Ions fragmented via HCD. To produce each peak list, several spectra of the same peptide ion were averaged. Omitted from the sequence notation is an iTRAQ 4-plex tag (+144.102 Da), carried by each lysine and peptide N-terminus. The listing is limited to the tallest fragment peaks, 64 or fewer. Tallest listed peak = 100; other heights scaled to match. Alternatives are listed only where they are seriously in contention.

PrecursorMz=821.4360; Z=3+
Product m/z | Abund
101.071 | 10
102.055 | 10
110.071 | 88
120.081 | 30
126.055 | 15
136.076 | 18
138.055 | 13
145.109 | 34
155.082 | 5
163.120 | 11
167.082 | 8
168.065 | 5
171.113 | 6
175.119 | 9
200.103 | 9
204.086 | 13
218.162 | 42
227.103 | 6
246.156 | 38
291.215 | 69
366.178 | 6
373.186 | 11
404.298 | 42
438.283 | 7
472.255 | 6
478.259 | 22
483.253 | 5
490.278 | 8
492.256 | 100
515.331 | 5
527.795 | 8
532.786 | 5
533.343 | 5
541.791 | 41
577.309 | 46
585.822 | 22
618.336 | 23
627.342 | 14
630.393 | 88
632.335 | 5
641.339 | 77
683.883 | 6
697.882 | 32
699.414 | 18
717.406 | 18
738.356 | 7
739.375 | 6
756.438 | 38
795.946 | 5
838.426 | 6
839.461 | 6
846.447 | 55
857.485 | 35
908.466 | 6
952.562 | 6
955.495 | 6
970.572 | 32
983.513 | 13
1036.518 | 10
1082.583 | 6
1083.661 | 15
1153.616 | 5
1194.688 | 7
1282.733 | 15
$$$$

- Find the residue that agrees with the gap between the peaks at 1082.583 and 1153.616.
  It works out to 71.033, which fits alanine (A) (residue mass 71.037).

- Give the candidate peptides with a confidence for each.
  {"TPFQVEHVAQLLTGS[+79.9663]PELK": 0.99}

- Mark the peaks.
  492.256: b7++; 110.071: H immonium; 630.393: y4; 641.339: b10++; 291.215: y1; 846.447: b6; 577.309: b9++; 218.162: a1; 404.298: y2; 541.791: b8++; 756.438: y6-H3PO4; 246.156: b1; 857.485: y7-H3PO4; 145.109: tag ion; 697.882: b11++; 970.572: y8-H3PO4; 120.081: F immonium; 618.336: b4; 717.406: b5; 1083.661: y9-H3PO4; 983.513: b7; 373.186: PFQ internal; 101.071: Q immonium; 102.055: E immonium; 200.103: AQ internal; 490.278: b3; 738.356: PFQVEH internal; 472.255: PFQV internal; 1082.583: b8; 366.178: VEH internal; 227.103: PE internal; 171.113: VA internal; 795.946: b13-H2O++; 632.335: b10-H2O++; 533.343: y3; 483.253: b7-H2O++; 515.331: y3-H2O; 1153.616: b9; 532.786: b8-H2O++

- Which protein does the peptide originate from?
  m7GpppX diphosphatase (Dcps, Q9DAR7), residues 86 to 104.

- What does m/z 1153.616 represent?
  Peak m/z 1153.616 -> b9: the first 9 residues (TPFQVEHVA), charge 1+.

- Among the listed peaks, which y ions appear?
  y1, y2, y3 and y4.